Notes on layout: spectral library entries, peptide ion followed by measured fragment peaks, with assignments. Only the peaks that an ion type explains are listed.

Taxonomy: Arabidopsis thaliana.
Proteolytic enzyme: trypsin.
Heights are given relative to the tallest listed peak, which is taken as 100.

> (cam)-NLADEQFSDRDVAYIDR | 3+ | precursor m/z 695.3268
172.07 11 b_1
175.12 16 y_1
257.16 43 a_2
268.13 5 b_2-NH3
273.12 2 y_2-NH3
285.16 12 b_2
339.17 3 b_3-NH3
356.19 2 b_3
403.23 2 y_3
504.27 10 y_8++
566.29 3 y_4
605.29 6 y_10++
637.33 5 y_5
678.83 8 y_11++
734.35 5 y_12-NH3++
736.40 6 y_6
742.86 11 y_12++
798.37 6 y_13-H2O++
807.38 20 y_13++
807.88 24 y_13++ 13C
851.42 2 y_7
855.88 3 y_14-H2O++
864.89 33 y_14++
891.90 4 y_15-NH3++
900.41 100 y_15++
956.95 6 y_16++
1192.55 2 y_10-NH3
1339.61 2 y_11-NH3
Conf.: probable, 85%

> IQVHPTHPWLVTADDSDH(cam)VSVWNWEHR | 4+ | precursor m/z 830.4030
159.09 18 Imm-W
175.12 29 y_1
237.14 15 VH internal
242.15 63 b_2
256.14 30 PW-CO internal
284.14 56 PW internal
312.18 43 y_2
397.22 31 PWL internal
441.22 13 y_3
478.28 28 b_4
548.79 34 b_9++
605.33 24 b_10++
703.84 16 y_10++
741.34 28 y_5
785.44 15 a_7
795.42 13 b_7-H2O
813.43 51 b_7
862.37 17 y_13++
927.42 73 y_6
947.77 22 y_23+++
955.42 23 y_15++
956.96 14 b_17++
997.43 18 y_16-NH3++
1005.93 57 y_16++
1026.49 27 y_7
1055.48 40 y_17++
1055.97 61 y_17++ 13C
1103.02 14 y_18-H2O++
1112.01 50 y_18++
1113.52 100 y_8
1212.58 28 y_9
1253.57 21 y_20++
Conf.: probable, 90%

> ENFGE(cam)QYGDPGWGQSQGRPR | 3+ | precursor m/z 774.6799
159.09 2 Imm-W
175.12 5 y_1
216.10 2 a_2
226.08 4 b_2-H2O
244.09 5 b_2
272.17 3 y_2
430.17 3 b_4-H2O
604.80 10 y_11-NH3++
613.31 100 y_11++
699.34 7 y_13++
780.87 9 y_14++
835.89 4 y_15-H2O++
836.38 5 y_15-NH3++
844.89 14 y_15++
868.44 3 y_8-NH3
937.93 4 y_16++
966.44 9 y_17++
1039.96 3 y_18++
1208.60 4 y_11-NH3
Conf.: probable, 90%